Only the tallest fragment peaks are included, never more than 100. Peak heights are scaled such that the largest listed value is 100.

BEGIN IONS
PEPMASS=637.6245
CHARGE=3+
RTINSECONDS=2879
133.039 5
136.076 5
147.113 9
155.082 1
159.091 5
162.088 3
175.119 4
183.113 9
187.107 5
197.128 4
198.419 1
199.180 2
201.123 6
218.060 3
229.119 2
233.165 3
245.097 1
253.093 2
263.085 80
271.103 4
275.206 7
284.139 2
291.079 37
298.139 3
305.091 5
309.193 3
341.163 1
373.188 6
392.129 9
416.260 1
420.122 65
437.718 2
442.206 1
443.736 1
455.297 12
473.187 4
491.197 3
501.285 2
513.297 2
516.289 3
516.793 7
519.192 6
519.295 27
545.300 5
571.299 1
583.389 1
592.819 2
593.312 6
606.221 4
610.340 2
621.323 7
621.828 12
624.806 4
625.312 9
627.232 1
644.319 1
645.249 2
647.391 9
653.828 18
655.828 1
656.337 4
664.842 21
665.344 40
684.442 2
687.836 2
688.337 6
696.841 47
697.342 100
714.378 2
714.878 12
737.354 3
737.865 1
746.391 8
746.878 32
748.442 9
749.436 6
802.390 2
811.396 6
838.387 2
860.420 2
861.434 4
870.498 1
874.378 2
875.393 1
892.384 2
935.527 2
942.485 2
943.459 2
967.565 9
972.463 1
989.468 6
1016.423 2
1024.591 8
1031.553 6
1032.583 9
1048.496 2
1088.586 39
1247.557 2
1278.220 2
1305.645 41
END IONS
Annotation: 147.113 -> y1 +K, 275.206 -> y2 +K, 519.295 -> y4 +PM[+15.9949], 647.391 -> y5 +K, 748.442 -> y6 +T, 1031.553 -> y8 +PW, 516.289 -> y8++, 1088.586 -> y9 +G, 624.806 -> y10++ +C[+57.0215], 1305.645 -> y11 +G, 696.841 -> y12++ +S, 291.079 -> b2 +C[+39.9949]F, 420.122 -> b3 +E, 519.192 -> b4 +V, 606.221 -> b5 +S, 455.297 -> y4-CH4SO, 501.285 -> y4-H2O, 583.389 -> y5-CH4SO, 684.442 -> y6-CH4SO, 1024.591 -> y9-CH4SO, 592.819 -> y10-CH4SO++, 644.319 -> y11-H2O++, 664.842 -> y12-CH4SO++, 687.836 -> y12-H2O++, 688.337 -> y12-NH3++, 737.865 -> y13-NH3++, 802.390 -> y14-NH3++, 874.378 -> b15-NH3++, 263.085 -> a2, 392.129 -> a3, 491.197 -> a4, 155.082 -> int. GP, 187.107 -> int. VS, 201.123 -> int. EV-CO, 218.060 -> int. GC[+57.0215], 229.119 -> int. EV, 245.097 -> int. PM[+15.9949], 284.139 -> int. PW, 305.091 -> int. SGC[+57.0215], 341.163 -> int. GPW, 373.188 -> int. KPM[+15.9949], 442.206 -> int. GPWT, 159.091 -> W immonium
Possible sequences: {"C[+39.9949]FEVSGC[+57.0215]GPWTKPM[+15.9949]KK": "70%", "anything else": "30%"}
Neutral mass: 1909.852 Da

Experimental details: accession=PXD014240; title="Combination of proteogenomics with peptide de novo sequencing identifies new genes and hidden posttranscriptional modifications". Material from Sordaria macrospora was analysed. Sample details: strain: R19027 (wild type); genotype: wild type; genome: PRJNA391581; material: mycelium; time: 7 days; medium: BMM liquid medium; method: trypsin digestion, pH 8. Digest: trypsin.